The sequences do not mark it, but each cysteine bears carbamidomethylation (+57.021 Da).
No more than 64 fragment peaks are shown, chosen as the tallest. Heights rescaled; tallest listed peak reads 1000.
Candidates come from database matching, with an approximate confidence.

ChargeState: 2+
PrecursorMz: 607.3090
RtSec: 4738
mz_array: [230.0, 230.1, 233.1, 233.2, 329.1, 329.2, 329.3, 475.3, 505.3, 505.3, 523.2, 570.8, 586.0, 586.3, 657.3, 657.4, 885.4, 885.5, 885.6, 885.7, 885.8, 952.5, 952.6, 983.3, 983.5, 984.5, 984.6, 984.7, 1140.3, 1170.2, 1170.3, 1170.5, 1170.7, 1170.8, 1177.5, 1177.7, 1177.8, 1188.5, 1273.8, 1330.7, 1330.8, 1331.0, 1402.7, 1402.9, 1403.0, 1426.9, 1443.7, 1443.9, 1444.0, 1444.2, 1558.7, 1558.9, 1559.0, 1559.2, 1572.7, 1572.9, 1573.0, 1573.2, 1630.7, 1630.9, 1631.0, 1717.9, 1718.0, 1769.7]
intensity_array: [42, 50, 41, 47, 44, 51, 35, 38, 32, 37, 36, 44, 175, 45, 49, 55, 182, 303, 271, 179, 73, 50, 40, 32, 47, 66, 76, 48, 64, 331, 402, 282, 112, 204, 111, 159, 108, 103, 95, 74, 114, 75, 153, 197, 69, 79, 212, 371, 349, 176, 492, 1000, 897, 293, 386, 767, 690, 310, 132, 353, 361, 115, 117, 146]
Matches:
1) DNVYTFLVDK 80%
Assigned peaks: y7+ at 885.5, y8+ at 984.6, b2+ at 230.1, b3+ at 329.2, b8+ at 952.5, b4-NH3+ at 475.3

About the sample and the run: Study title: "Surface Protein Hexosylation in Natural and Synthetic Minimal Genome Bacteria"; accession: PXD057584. The study covers Mycoplasmoides genitalium G37 and Mycoplasma mycoides subsp. capri str. GM12. Experimental condition: strain: JCVI-Syn3A; material: membrane-enriched cell fraction; genotype: synthetic minimal genome; medium: SP4 medium with 3 mg/mL maltose; time: stationary phase; extract: trypsin/Lys-C digest, C18 cleanup. Peptides were generated by digestion with trypsin. Acquisition was done on LTQ Orbitrap Velos Pro. Fragment m/z values are accurate only to about 0.5.